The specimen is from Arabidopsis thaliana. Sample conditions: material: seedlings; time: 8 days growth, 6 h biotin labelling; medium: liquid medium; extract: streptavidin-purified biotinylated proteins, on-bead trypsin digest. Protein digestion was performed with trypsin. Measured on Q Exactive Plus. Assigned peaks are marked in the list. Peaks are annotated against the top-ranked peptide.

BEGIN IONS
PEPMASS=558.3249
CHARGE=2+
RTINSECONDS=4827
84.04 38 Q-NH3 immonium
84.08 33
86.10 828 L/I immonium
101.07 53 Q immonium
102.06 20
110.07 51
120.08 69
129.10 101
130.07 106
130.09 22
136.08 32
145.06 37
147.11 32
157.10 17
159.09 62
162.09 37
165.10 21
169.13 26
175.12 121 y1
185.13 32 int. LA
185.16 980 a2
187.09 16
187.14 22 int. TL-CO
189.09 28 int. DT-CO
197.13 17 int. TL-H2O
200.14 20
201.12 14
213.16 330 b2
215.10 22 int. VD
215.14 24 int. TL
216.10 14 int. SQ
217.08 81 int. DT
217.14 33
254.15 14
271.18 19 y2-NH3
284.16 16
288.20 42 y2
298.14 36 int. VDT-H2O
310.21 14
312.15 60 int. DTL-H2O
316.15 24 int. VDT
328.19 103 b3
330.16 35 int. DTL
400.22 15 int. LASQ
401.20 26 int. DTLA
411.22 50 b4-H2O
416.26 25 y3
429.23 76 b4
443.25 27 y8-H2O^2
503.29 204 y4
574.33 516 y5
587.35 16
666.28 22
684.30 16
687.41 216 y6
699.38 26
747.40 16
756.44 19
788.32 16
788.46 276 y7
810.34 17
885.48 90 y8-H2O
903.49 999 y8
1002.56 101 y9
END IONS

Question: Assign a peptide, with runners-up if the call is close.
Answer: {"LVDTLASQIR": "almost certain, 99%"}

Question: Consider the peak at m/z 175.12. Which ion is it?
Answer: m/z 175.12: y1, the last residue (R), charge 1+.

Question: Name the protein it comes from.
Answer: Dynamin-2A (DRP2A, Q9SE83), residues 286 to 295; number of other genes with the same peptide: 7.